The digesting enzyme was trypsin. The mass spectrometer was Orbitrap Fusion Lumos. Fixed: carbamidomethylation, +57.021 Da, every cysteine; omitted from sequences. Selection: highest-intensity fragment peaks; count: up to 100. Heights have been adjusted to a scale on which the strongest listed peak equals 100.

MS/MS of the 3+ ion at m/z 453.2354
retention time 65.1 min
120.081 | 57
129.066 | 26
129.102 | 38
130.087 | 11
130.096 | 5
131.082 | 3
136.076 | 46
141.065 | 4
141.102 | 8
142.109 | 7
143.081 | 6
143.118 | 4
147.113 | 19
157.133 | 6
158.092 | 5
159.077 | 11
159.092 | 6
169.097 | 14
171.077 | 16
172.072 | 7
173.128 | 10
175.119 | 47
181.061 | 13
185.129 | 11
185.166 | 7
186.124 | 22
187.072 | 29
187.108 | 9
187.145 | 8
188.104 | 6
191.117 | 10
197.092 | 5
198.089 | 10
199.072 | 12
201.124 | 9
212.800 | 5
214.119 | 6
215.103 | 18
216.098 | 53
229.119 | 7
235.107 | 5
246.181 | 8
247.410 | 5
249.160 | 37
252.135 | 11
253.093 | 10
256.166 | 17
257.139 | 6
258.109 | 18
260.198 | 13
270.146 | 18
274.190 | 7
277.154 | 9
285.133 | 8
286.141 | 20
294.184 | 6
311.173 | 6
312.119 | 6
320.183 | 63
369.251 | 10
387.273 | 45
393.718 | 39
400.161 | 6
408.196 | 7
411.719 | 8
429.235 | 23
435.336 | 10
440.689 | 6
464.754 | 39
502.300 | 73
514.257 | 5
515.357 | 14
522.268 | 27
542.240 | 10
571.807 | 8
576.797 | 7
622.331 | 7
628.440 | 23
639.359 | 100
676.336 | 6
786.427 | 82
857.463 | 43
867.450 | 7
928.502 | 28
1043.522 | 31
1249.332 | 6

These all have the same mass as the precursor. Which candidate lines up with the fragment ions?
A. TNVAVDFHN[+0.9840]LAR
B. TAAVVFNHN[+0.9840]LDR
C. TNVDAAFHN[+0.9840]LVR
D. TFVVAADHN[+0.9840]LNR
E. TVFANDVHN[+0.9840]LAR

Which one? C, TNVDAAFHN[+0.9840]LVR. Matched b and y ions stand at 5 for A, 1 for B, 16 for C, 1 for D and 2 for E.

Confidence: 0.99
Fragment ions: {"y5": 639.359, "y6": 786.427, "y4": 502.300, "y5^2": 320.183, "F immonium": 120.081, "b2": 216.098, "y1": 175.119, "y3": 387.273, "y7": 857.463, "y8^2": 464.754, "y6^2": 393.718, "y9": 1043.522, "DA internal": 187.072, "y8": 928.502, "y9^2": 522.268, "y7^2": 429.235, "NV-28 internal": 186.124, "VDA internal": 286.141, "VD internal": 215.103, "DAA internal": 258.109, "b2-17": 199.072, "DA-28 internal": 159.077, "HN[+0.9840] internal": 253.093, "b2-18": 198.089, "N[+0.9840]L-28 internal": 201.124, "VD-28 internal": 187.108, "FH internal": 285.133, "y10^2": 571.807, "y5-17": 622.331, "N[+0.9840]L internal": 229.119, "y2": 274.190, "FHN[+0.9840] internal": 400.161, "a2": 188.104, "FH-28 internal": 257.139, "NV internal": 214.119, "AA internal": 143.081, "y1-17": 158.092}